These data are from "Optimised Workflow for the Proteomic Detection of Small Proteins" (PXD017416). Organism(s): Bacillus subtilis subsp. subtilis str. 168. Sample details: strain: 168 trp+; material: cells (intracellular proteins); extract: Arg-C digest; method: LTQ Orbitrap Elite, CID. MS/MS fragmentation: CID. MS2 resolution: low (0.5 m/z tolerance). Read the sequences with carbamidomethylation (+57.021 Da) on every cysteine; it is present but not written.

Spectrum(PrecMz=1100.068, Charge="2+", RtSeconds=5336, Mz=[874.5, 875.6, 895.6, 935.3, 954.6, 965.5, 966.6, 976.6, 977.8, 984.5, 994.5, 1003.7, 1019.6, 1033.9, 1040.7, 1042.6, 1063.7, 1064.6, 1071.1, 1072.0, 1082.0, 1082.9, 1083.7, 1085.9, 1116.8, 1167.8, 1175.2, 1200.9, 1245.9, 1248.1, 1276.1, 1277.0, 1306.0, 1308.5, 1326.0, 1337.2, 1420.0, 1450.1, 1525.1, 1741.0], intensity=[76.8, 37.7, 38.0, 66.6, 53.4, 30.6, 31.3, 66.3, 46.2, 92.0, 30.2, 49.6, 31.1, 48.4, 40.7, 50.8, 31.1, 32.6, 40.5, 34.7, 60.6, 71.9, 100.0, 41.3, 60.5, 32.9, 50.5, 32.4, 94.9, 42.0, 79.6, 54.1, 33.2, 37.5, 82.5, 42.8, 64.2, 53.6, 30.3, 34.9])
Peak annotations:
954.6 → y9
1083.7 → y10 +E
1326.0 → y12 +EI
874.5 → b8
1003.7 → b9 +E
1116.8 → b10 +I
1245.9 → b11 +E
1741.0 → b16
875.6 → b8 iso1
Proposed peptide: KLYVGDVVEIEGFGSFQVVN (confidence 0.90)
Modifications: none
Theoretical neutral mass: 2198.1259 Da
Explained intensity: 29%
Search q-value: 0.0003
Taxon: Bacillus subtilis
Residues the ladder does not order: K1-V8, G12-F16, Q17-N20